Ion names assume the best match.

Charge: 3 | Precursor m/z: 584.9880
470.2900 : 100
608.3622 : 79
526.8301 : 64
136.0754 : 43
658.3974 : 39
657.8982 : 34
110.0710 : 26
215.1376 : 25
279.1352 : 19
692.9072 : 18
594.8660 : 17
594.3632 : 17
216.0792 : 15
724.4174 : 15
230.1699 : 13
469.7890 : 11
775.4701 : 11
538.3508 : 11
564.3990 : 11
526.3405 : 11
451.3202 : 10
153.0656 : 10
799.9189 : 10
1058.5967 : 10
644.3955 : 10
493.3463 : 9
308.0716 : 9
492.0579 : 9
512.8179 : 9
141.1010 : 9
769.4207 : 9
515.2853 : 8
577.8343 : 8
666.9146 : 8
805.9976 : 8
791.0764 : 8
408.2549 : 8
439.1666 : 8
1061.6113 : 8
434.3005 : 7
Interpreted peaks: y2 +M(ox)I at 279.1352, y3 +C(cam) at 439.1666, b3^2 +(tmtpro)-K(tmtpro)SD at 470.2900, b4^2 +I at 526.8301, b5^2 +Y at 608.3622, b6^2 +V at 657.8982, y2-CH4SO at 215.1376, int C(cam)M(ox) at 308.0716, immonium Y at 136.0754, b6^2 13C at 658.3974
ID: (tmtpro)-K(tmtpro)SDIYVC(cam)M(ox)I
Certainty: almost certain, 98%
Other contenders: none close
Mods: a TMTpro tag on the N-terminus, a TMTpro tag on K1, carbamidomethylation on C7 and oxidation on M8 | Elemental formula: C65[13C]14H131N13[15N]4O22S2 | Calculated mass: 1751.9447 Da | Precursor error: -1.4 ppm | Intensity explained: 56% | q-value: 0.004 | Order not shown by the fragments: K1-D3, M8-I9

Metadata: The sample material stems from Homo sapiens. Sample details: run type: fraction series; material: spinal cord tissue; extract: high-pH reversed-phase peptide fraction; fraction: 05. Protease: trypsin. Which instrument and fragmentation? Orbitrap Astral and HCD.